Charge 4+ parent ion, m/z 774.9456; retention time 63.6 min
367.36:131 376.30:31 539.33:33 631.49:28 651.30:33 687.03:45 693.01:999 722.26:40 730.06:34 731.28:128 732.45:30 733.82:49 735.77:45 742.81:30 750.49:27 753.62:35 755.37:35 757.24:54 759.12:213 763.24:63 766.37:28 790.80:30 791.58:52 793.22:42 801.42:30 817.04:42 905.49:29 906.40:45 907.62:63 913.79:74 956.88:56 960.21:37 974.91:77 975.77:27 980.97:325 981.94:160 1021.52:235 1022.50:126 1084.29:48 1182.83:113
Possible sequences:
#1 (tmt)-EYEAALN(deam)SK(tmt)DAALATALGDK(tmt)K(tmt) (prob. 0.80)
#2 (tmt)-EYEAALNSK(tmt)DAALATALGDK(tmt)K(tmt) via the M+1 peak (prob. 0.10)
Deamidation and a 13C precursor both add about 1 Da.
From protein: Lamin-B1 (Lmnb1, P14733)
Peak identities for the leading candidate: 693.01: y14^3 | 1021.52: b7 | 759.12: y11^2 | 367.36: y2^2 | 731.28: y15^3 | 1022.50: b7 13C | 1182.83: b19^2 | 906.40: b6 | 793.22: b5 | 722.26: b4 | 651.30: b3 | 376.30: y1 | 790.80: b10^2 | 905.49: y4 | 631.49: y8^2

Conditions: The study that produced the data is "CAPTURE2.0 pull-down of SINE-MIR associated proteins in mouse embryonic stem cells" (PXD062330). Sample organism: Mus musculus. Enzymatic digestion was performed using trypsin. Instrument used: Orbitrap Eclipse. Fragmentation used: CID. Fragment masses are of low resolution, good to about 0.5 m/z.